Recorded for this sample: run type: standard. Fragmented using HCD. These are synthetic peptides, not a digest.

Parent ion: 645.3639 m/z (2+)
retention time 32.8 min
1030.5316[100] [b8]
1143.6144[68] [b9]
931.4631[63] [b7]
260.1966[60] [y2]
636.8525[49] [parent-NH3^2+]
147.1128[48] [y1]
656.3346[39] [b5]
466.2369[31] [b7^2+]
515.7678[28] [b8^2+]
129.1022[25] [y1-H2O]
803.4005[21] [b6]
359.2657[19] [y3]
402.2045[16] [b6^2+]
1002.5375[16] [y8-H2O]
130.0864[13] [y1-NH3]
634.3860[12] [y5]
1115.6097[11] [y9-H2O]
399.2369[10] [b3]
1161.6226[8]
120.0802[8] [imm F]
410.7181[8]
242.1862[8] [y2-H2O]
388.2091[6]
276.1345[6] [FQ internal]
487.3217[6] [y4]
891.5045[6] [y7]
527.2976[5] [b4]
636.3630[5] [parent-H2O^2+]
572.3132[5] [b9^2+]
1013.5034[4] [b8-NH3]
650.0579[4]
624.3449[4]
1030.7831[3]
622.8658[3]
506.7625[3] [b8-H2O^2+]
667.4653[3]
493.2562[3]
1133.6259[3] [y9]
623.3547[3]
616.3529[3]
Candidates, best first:
* RLEQEFQVLK (prob. 0.99)
Modified residues: none; Error: -0.5 ppm; Bond coverage: 8 of 9; Order not fixed by the main ion series: L2-E3